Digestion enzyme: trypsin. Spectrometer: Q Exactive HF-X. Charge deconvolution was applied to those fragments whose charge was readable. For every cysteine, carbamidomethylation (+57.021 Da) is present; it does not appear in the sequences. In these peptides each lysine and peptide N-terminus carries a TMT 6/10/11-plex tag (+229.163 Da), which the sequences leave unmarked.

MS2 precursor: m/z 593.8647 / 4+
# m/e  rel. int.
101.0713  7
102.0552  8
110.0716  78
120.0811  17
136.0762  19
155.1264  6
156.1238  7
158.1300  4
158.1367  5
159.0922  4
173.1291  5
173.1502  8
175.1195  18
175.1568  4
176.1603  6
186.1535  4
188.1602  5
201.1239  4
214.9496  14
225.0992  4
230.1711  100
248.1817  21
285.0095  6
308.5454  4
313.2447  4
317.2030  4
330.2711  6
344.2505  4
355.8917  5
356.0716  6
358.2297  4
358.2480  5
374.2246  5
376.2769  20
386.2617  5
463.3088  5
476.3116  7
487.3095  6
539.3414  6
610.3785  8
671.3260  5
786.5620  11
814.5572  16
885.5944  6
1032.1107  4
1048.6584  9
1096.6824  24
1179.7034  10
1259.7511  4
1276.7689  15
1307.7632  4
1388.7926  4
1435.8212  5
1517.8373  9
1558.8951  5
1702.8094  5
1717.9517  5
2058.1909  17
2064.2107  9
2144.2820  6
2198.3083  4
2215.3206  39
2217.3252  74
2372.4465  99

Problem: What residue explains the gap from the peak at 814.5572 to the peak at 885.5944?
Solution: Observed 71.0372, residue mass 71.0371, matched to alanine (A).

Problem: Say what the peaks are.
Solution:
376.28	y1 +K
463.31	y2 +S
610.38	y3 +F
1096.68	y5 +KE
1558.90	y9
358.23	b1 +Q
358.25	b2^2+ +K
814.56	b3 +V
885.59	b4 +A
1048.66	b5 +Y
1276.77	b7 +LD
1307.76	y7-17
1259.75	b7-17
786.56	a3
2372.45	p
101.07	imm Q
102.06	imm E
120.08	imm F
136.08	imm Y
230.17	intact tag

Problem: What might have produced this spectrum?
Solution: QKVAYLDKEFSK
Certainty: 99%

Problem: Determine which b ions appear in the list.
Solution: b1, b2, b3, b4, b5 and b7.

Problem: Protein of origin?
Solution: GRIP1-associated protein 1 (GRIPAP1, Q4V328), residues 43 to 54.